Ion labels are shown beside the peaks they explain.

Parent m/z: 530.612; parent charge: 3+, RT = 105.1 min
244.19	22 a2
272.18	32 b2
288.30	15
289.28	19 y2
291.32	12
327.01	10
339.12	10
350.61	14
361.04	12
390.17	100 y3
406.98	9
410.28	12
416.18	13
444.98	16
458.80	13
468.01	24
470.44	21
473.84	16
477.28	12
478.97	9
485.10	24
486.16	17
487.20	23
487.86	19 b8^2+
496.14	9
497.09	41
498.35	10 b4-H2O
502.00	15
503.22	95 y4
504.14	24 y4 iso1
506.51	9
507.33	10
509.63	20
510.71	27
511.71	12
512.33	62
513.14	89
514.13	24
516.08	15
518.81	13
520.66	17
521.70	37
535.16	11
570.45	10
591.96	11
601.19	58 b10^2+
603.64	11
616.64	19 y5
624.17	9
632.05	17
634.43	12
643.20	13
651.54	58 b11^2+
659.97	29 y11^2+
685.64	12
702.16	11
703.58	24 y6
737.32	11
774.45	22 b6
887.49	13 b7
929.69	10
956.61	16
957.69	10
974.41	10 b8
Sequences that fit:
- D[Carbamidomethyl]VMLEELSLLTNR, 0.30
- [Carbamidomethyl]-DVMLEELSLLTNR, 0.30
Positional isomers that this scan does not fully resolve.
Observed mass: 1588.814 Da

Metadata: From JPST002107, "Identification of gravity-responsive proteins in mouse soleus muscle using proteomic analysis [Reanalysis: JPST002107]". The material is from Mus musculus. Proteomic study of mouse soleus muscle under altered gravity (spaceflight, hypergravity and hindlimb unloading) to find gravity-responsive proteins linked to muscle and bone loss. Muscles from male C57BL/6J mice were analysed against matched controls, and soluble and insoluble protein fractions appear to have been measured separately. Experimental condition: strain: C57BL/6J; material: soleus muscle; treatment: hypergravity. Digestion: trypsin. Acquisition was done on LTQ Orbitrap Elite. MS2 resolution: low (0.5 m/z tolerance).